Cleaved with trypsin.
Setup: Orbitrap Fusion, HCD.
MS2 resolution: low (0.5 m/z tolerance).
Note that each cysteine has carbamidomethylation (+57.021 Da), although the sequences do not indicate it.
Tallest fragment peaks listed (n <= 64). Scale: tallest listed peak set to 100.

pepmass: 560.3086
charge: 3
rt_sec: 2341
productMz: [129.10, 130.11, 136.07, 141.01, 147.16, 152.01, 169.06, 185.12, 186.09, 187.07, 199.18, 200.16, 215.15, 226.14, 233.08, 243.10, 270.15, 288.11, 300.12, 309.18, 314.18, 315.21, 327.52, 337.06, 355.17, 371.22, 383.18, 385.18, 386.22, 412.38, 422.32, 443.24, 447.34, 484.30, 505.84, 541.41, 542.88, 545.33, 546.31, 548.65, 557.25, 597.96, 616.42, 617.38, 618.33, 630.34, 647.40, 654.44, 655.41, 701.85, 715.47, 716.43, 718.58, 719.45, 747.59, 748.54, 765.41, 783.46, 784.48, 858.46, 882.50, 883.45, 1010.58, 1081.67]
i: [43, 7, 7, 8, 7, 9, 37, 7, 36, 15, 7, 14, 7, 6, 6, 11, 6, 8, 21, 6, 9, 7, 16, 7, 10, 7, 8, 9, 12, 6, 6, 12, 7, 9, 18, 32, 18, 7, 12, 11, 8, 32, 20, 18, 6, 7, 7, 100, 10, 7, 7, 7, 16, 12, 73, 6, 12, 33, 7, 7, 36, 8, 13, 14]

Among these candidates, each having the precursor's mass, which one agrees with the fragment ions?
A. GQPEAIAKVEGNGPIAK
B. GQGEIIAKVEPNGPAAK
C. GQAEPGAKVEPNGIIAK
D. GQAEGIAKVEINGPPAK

Chosen: B (GQGEIIAKVEPNGPAAK).

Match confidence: 99%
Fragment ions: 129.10 -> y1-H2O; 147.16 -> y1; 169.06 -> b2-NH3; 186.09 -> b2; 200.16 -> y2-H2O; 215.15 -> a3; 226.14 -> b3-NH3; 243.10 -> b3; 355.17 -> b4-NH3; 383.18 -> y8-H2O^2; 386.22 -> y4; 443.24 -> y5; 505.84 -> y10^2; 541.41 -> y11^2; 557.25 -> y6; 597.96 -> y12^2; 647.40 -> b13^2; 654.44 -> y7 or y13^2; 747.59 -> y15^2; 765.41 -> y8-H2O; 783.46 -> y8; 784.48 -> y8 13C; 882.50 -> y9; 883.45 -> y9 13C; 1010.58 -> y10; 1081.67 -> y11